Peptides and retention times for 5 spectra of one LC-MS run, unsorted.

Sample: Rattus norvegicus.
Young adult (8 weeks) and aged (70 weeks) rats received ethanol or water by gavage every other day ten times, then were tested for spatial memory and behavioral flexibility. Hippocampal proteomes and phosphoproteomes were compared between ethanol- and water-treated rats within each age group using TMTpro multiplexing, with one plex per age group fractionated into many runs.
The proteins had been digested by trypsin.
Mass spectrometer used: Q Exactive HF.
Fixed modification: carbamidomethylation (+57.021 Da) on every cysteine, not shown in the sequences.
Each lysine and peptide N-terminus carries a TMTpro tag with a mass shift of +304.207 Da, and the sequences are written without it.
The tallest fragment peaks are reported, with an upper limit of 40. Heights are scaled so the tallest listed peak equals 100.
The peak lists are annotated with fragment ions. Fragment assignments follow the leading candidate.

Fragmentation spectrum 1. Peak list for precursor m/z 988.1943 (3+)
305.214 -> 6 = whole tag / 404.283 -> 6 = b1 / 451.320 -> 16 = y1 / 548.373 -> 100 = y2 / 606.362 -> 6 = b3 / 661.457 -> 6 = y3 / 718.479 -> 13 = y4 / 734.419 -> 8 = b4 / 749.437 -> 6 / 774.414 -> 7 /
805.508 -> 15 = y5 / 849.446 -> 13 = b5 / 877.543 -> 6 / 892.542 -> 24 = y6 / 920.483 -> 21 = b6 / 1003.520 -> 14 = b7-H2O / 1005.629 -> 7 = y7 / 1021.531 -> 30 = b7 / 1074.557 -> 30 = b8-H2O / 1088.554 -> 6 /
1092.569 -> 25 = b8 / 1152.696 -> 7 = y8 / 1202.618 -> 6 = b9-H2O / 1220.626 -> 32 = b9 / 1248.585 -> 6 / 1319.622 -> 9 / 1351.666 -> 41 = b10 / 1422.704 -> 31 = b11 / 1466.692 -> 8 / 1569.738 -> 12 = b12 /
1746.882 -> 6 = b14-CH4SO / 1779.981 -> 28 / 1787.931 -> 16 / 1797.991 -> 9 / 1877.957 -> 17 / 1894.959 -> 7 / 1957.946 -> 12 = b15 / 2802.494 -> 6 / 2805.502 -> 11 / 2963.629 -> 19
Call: VAMQDATAQMAM[Oxidation]LQFISSGLPK
Estimated confidence: 99%
Recorded at 95.9 min

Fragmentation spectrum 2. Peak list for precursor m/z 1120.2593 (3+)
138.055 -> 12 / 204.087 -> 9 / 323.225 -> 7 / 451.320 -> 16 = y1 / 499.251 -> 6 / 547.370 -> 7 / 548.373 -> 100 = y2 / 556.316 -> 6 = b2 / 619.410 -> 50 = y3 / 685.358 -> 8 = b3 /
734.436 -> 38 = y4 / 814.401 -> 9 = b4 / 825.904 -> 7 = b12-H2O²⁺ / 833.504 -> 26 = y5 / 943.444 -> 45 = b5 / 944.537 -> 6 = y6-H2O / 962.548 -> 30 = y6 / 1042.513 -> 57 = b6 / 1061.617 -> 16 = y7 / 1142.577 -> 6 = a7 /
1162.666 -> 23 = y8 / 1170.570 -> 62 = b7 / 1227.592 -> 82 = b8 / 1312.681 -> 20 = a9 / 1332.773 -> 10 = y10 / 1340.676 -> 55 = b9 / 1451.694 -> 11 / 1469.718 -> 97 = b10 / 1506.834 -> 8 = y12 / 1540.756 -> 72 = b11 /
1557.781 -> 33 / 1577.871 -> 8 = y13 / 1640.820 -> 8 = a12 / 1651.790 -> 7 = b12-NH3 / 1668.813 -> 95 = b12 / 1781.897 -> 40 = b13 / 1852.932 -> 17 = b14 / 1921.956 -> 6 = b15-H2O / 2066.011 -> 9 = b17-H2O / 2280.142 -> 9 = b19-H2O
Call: NHEEEVQGLEAQIASSGLTVEVDAPK
Estimated confidence: 99%
Recorded at 80.5 min

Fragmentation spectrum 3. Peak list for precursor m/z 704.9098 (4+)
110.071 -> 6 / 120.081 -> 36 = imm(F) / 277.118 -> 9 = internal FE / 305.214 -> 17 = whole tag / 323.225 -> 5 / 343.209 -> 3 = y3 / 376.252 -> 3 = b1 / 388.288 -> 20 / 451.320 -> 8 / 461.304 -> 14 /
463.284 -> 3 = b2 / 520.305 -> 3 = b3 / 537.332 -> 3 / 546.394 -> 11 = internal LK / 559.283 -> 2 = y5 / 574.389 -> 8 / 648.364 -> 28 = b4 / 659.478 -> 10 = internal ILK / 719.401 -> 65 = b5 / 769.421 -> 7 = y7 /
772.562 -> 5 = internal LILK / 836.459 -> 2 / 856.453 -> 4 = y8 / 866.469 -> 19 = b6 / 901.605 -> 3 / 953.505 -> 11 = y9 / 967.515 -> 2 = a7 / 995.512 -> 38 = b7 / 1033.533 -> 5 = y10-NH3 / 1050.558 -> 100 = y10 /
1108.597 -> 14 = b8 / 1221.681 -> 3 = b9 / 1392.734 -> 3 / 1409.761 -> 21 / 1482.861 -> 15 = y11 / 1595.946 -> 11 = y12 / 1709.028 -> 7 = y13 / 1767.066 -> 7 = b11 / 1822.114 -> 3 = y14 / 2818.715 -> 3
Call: ASGQAFELILKPPSPISEAPR
Estimated confidence: 99%
Recorded at 84.0 min

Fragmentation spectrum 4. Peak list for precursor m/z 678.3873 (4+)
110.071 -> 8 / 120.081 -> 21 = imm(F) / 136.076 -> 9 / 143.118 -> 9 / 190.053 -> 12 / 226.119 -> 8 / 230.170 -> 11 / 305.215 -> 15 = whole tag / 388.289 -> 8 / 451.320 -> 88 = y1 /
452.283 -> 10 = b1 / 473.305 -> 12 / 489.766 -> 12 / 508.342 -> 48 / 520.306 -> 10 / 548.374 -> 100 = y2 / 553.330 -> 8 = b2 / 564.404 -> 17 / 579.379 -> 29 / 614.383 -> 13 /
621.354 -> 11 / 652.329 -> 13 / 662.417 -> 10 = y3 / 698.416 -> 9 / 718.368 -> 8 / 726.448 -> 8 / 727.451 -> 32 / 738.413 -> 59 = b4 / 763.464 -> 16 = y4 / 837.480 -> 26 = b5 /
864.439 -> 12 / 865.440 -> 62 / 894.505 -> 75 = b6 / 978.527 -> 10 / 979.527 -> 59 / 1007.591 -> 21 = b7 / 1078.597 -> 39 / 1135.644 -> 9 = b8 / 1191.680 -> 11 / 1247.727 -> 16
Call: FTANVGIQIVGDDLTVTNPK
Estimated confidence: 99%
Recorded at 92.4 min

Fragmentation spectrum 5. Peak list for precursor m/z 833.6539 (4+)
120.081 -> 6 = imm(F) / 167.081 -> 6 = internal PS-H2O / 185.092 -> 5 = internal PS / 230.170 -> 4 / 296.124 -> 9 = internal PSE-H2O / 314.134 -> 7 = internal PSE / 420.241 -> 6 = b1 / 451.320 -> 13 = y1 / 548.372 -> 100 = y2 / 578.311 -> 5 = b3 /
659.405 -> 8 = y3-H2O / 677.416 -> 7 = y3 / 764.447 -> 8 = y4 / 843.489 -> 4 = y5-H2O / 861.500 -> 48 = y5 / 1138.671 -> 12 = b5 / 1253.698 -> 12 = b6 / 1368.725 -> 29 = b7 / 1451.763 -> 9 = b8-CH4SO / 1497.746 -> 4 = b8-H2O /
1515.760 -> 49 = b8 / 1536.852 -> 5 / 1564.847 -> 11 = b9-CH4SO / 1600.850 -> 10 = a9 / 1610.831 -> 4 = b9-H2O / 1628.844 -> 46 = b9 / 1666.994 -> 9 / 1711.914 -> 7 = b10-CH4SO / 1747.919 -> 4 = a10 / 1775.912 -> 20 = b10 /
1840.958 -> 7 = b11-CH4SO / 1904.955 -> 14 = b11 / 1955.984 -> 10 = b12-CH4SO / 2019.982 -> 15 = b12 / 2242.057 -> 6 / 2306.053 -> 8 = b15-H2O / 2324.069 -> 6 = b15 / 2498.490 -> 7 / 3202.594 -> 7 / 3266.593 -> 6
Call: DSAQKDDM[Oxidation]IFEDCGSM[Oxidation]PSEPK
Estimated confidence: 99%
Recorded at 52.6 min